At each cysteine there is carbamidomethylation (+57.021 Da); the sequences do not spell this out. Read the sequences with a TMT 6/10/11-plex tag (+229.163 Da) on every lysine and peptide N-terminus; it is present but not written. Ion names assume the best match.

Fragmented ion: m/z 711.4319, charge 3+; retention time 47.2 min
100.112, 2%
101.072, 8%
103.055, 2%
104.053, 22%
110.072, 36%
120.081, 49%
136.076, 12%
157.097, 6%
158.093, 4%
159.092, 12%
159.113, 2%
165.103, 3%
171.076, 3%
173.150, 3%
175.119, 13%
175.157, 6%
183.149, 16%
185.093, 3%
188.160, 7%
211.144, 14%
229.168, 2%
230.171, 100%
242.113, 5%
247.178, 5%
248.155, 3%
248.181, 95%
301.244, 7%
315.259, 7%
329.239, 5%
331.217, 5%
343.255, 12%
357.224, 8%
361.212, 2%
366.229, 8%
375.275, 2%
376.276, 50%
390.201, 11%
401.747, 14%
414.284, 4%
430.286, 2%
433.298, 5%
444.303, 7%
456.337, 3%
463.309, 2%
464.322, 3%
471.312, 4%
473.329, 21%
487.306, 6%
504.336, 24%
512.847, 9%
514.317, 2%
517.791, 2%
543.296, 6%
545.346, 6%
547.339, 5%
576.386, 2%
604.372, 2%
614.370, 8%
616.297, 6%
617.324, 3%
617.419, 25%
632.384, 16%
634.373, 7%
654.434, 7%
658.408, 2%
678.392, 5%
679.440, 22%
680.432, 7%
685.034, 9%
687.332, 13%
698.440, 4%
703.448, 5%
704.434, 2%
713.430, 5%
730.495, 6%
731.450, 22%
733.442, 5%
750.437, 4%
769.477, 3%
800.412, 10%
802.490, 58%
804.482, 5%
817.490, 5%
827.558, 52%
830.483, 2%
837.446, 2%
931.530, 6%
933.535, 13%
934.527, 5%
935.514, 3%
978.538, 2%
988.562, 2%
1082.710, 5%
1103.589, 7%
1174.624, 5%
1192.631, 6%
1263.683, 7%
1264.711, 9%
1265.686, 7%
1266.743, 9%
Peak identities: 101.072 immonium Q; 104.053 immonium M; 230.171 tag ion; 331.217 b1; 376.276 y1; 414.284 y5 2+; 444.303 b2; 487.306 y2-NH3; 504.336 y2; 545.346 b3; 614.370 b4-H2O; 617.419 y3; 632.384 b4; 730.495 y4; 731.450 b5; 802.490 b6; 827.558 y5; 933.535 b7; 1103.589 b9-H2O; 1174.624 b10-H2O; 1192.631 b10
Proposed peptides: {"TITSVAMTSALPIIQK": "99%"}
Modified residues: only the fixed ones
Chemical formula: C90[13C]8H172N20[15N]2O27S
Theoretical neutral mass: 2131.2692 Da
Precursor error: +2.2 ppm
Bonds covered: 13 of 15
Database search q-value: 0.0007
Protein's organism: Homo sapiens
Order taken from the database: T8-A10

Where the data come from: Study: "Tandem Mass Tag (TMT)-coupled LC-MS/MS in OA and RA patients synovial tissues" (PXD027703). This one is from Homo sapiens. Quantitative proteomics comparing synovial tissue from rheumatoid arthritis and osteoarthritis patients undergoing joint replacement. Patient samples were pooled into three groups per disease, TMT-labelled, combined into one multiplex and fractionated by high pH reversed phase; each run is one fraction of the mixed sample. The sample: run type: fraction series; material: synovial tissue; mixed groups: rheumatoid arthritis pools and osteoarthritis pools; extract: high pH reversed-phase peptide fraction. enzyme=trypsin. Mass spectrometer: Q Exactive. Fragmentation method: HCD.